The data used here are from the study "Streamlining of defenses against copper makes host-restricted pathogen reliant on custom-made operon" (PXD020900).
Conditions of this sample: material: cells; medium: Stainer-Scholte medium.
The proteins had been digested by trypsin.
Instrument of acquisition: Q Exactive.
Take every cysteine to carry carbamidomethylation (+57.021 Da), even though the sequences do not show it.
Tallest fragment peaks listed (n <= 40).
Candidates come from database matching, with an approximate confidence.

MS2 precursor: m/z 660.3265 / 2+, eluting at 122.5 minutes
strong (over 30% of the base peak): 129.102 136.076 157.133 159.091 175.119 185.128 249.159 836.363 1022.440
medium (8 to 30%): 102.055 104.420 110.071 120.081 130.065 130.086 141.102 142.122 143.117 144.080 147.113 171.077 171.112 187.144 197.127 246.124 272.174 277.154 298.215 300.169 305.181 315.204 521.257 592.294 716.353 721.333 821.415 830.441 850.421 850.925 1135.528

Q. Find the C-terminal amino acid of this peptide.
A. Lysine (K).

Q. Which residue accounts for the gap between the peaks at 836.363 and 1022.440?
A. Observed 186.077, residue mass 186.079, matched to tryptophan (W).

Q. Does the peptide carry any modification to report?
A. Yes, the peptide carries deamidation on Q9.

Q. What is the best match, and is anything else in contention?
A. AIIWDEASQ(+0.98)GTK, 98%

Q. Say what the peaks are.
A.
mz,ion
157.13,a2
185.13,b2
159.09,imm. W
836.36,y8
129.10,y1-H2O
1022.44,y9
147.11,y1
130.09,y1-NH3
305.18,y3
272.17,internal IW-CO
102.06,imm. E
1135.53,y10
521.26,y5
721.33,y7
592.29,y6
300.17,internal IW
298.22,b3

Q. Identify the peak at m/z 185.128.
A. The peak at m/z 185.128 is the ion b2, which here means the first 2 residues (AI), charge 1+.

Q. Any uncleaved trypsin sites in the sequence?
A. None.

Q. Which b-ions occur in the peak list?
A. b2 and b3.

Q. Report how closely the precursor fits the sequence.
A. Calculated m/z 660.3275 implies an error of -1.6 ppm.